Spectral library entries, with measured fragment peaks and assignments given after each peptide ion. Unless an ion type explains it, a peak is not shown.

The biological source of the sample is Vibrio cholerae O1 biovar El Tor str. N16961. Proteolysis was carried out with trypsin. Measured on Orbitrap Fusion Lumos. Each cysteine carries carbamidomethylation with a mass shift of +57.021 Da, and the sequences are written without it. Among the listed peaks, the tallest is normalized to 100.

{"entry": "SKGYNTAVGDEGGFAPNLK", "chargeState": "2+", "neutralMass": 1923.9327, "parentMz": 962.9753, "masses": [120.081, 129.103, 130.087, 147.113, 198.124, 212.103, 216.099, 216.135, 255.145, 260.197, 273.156, 283.141, 325.188, 357.213, 374.240, 453.285, 454.267, 471.293, 533.235, 542.331, 550.263, 633.302, 651.313, 689.406, 704.335, 705.326, 722.347, 746.423, 793.419, 803.437, 821.417, 914.477, 932.487, 954.468, 993.465, 1047.514, 1087.506, 1104.532, 1203.601, 1236.544, 1274.640, 1375.687, 1383.615, 1454.660, 1489.731, 1709.802], "heights": [5, 35, 3, 7, 4, 28, 4, 15, 5, 13, 5, 4, 17, 6, 9, 3, 13, 100, 5, 23, 6, 4, 6, 4, 5, 6, 7, 5, 4, 16, 10, 3, 16, 5, 6, 6, 3, 45, 22, 3, 15, 9, 3, 9, 8, 4], "label": ["imm F", "y1-H2O", "y1-NH3", "y1", "b2-H2O", "int PN", "int NT", "b2", "b3-H2O", "y2", "b3", "int APN", "int PNL", "y3-NH3", "y3", "y4-H2O", "y4-NH3", "y4", "b5-NH3", "y5", "b5", "b6-H2O", "b6", "y6", "b7-H2O", "b7-NH3", "b7", "y7", "a8", "y8", "b8", "y9-H2O", "y9", "precursor-NH3²⁺", "b10", "y10", "y11-NH3", "y11", "y12", "b13", "y13", "y14", "b14", "b15", "y15", "y17"]}
Estimated confidence: 99%

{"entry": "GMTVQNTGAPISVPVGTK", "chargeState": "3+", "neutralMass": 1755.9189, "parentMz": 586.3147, "masses": [101.071, 129.103, 147.113, 161.075, 169.134, 173.129, 183.149, 189.070, 197.129, 201.123, 211.144, 216.098, 228.135, 272.105, 280.167, 290.118, 298.178, 305.183, 355.198, 371.174, 440.272, 449.274, 483.296, 501.303, 600.377, 687.404, 771.352, 800.491, 842.380, 843.371, 860.395, 897.542, 1025.595], "heights": [6, 10, 7, 12, 6, 13, 49, 7, 11, 15, 18, 6, 5, 10, 7, 11, 9, 9, 5, 8, 5, 51, 8, 96, 12, 100, 7, 24, 14, 13, 11, 62, 6], "label": ["imm Q", "y1-H2O", "y1", "a2", "int VP-CO", "int TV-CO", "int PI-CO", "b2", "int VP", "int TV", "int PI", "int NT", "int VQ", "b3-H2O", "int PIS-H2O", "b3", "int PIS", "y3", "int PVGT", "b4-H2O", "y9-H2O²⁺", "y9²⁺", "y5-H2O", "y5", "y6", "y7", "b8-H2O", "y8", "b9-H2O", "b9-NH3", "b9", "y9", "y11"]}
Estimated confidence: 99%

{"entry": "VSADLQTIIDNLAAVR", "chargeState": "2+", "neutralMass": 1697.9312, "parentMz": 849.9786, "masses": [159.077, 159.113, 169.098, 175.119, 187.108, 201.124, 212.103, 228.135, 229.119, 230.114, 240.135, 242.150, 274.104, 274.188, 300.157, 325.188, 343.200, 345.225, 355.161, 357.178, 373.173, 387.188, 416.263, 468.248, 486.257, 529.348, 596.304, 614.313, 643.390, 697.353, 715.360, 758.417, 810.437, 871.501, 984.586, 1067.627, 1085.634, 1195.681, 1196.670, 1213.692, 1326.777, 1441.805, 1512.841], "heights": [3, 6, 8, 16, 13, 6, 4, 2, 6, 3, 9, 8, 31, 6, 4, 4, 3, 11, 4, 5, 26, 19, 11, 5, 9, 5, 3, 4, 38, 6, 3, 41, 3, 94, 56, 4, 100, 12, 22, 50, 12, 7, 3], "label": ["int SA", "a2", "b2-H2O", "y1", "b2", "int DL-CO", "int QT-H2O", "int NL", "int DL", "int QT", "b3-H2O", "int LQ", "int SAD", "y2", "int ADL", "int LQT-H2O", "int LQT", "y3", "b4-H2O", "int DLQ", "b4", "int SADL", "y4", "b5-H2O", "b5", "y5", "b6-H2O", "b6", "y6", "b7-H2O", "b7", "y7", "b8-H2O", "y8", "y9", "y10-H2O", "y10", "y11-H2O", "y11-NH3", "y11", "y12", "y13", "y14"]}
Estimated confidence: 90%